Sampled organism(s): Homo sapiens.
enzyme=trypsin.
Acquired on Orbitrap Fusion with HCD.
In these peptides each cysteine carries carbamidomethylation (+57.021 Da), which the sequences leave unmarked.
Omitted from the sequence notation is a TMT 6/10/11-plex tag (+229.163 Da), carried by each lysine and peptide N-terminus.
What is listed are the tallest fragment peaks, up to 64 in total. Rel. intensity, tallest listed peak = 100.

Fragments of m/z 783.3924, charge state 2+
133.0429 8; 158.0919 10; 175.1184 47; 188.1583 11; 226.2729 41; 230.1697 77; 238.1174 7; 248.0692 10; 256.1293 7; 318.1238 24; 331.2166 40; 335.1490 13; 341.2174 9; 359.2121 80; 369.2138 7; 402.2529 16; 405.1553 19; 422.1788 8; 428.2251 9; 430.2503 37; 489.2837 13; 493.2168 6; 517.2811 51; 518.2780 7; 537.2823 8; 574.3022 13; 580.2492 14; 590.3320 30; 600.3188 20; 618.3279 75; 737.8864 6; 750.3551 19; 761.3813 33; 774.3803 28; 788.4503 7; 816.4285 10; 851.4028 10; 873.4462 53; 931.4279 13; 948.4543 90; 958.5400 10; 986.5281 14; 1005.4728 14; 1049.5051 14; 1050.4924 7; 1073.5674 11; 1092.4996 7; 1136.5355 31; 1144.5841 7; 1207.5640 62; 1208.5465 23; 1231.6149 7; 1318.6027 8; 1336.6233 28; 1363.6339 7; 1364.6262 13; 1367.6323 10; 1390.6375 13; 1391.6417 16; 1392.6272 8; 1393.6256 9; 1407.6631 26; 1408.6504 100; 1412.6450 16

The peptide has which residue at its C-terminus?
Arginine (R).

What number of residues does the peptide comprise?
A total of 13 residues.

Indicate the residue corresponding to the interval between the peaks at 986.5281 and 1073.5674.
A gap of 87.0393 fits serine (S), residue mass 87.0320.

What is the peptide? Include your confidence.
EASTPTGISASCR
Conf.: near certain, 99%
Lower-ranked matches: -

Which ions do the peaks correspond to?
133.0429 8 [immonium C(cam)]; 158.0919 10 [y1-NH3]; 175.1184 47 [y1]; 188.1583 11 [unassigned]; 226.2729 41 [unassigned]; 230.1697 77 [cleaved tag]; 238.1174 7 [internal PTG-H2O]; 248.0692 10 [internal SC]; 256.1293 7 [internal PTG]; 318.1238 24 [y2-NH3]; 331.2166 40 [a1]; 335.1490 13 [y2]; 341.2174 9 [unassigned]; 359.2121 80 [b1]; 369.2138 7 [internal PTGI]; 402.2529 16 [a2]; 405.1553 19 [y3-NH3]; 422.1788 8 [y3]; 428.2251 9 [unassigned]; 430.2503 37 [b2]; 489.2837 13 [a3]; 493.2168 6 [y4]; 517.2811 51 [b3]; 518.2780 7 [unassigned]; 537.2823 8 [unassigned]; 574.3022 13 [unassigned]; 580.2492 14 [y5]; 590.3320 30 [a4]; 600.3188 20 [b4-H2O]; 618.3279 75 [b4]; 737.8864 6 [unassigned]; 750.3551 19 [y7]; 761.3813 33 [unassigned]; 774.3803 28 [precursor-H2O²⁺]; 788.4503 7 [unassigned]; 816.4285 10 [b6]; 851.4028 10 [y8]; 873.4462 53 [b7]; 931.4279 13 [y9-NH3]; 948.4543 90 [y9]; 958.5400 10 [a8]; 986.5281 14 [b8]; 1005.4728 14 [unassigned]; 1049.5051 14 [y10]; 1050.4924 7 [unassigned]; 1073.5674 11 [b9]; 1092.4996 7 [unassigned]; 1136.5355 31 [y11]; 1144.5841 7 [unassigned]; 1207.5640 62 [y12]; 1208.5465 23 [unassigned]; 1231.6149 7 [unassigned]; 1318.6027 8 [unassigned]; 1336.6233 28 [unassigned]; 1363.6339 7 [unassigned]; 1364.6262 13 [unassigned]; 1367.6323 10 [unassigned]; 1390.6375 13 [unassigned]; 1391.6417 16 [unassigned]; 1392.6272 8 [unassigned]; 1393.6256 9 [unassigned]; 1407.6631 26 [unassigned]; 1408.6504 100 [unassigned]; 1412.6450 16 [unassigned]

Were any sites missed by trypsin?
Zero missed sites.

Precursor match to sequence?
The deviation from the calculated m/z of 783.3932 is -1.0 ppm.

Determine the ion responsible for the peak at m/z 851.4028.
Ion: y8. m/z: 851.4028. Corresponds to the last 8 residues (TGISASCR), charge 1+.